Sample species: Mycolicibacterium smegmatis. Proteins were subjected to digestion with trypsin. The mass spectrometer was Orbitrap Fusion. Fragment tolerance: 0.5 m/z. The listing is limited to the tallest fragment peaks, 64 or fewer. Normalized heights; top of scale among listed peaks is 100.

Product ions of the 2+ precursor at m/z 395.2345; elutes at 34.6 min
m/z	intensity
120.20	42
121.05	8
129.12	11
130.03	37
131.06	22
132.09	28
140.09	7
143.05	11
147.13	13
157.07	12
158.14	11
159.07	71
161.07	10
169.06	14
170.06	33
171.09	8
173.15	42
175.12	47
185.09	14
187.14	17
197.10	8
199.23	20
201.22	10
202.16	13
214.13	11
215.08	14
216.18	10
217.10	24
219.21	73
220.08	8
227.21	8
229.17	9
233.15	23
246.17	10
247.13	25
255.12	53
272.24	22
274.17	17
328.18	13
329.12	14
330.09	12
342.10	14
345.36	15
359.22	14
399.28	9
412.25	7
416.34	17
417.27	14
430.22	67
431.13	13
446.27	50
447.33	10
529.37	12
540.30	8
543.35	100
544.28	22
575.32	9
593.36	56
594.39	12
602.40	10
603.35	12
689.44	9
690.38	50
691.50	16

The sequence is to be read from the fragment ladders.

Since the precursor at m/z 395.2345 has charge 2+, its neutral mass is 788.454 Da.

y series from the C-terminal end, starting value H2O + H+ (19.018):
y1 175.12: +156.10 = R
y3 359.22: +184.10 = possibly A + L/I, or P + S
y4 430.22: +71.00 = A
y5 543.35: +113.13 = L/I
y6 690.38: +147.03 = F
What is left from the last y ion to MH+: 99.08 = V

Together the steps give VFLA(184.10 Da)R, with each open stretch written as its mass. Each L may be isoleucine.

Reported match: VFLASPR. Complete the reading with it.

SP accounts for the 184.10 gap (calc. 184.085).
The peptide's calculated mass is 788.454 Da.

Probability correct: 98%
Interpreted peaks:
y5: 543.35
a2: 219.21
y4: 430.22
y6: 690.38
y1: 175.12
imm F: 120.20
b2: 247.13
y5 13C: 544.28
y2 or y5++: 272.24
y6 13C: 691.50
y3: 359.22
y4 13C: 431.13
y1-H2O: 157.07
b2-H2O: 229.17
y4-H2O: 412.25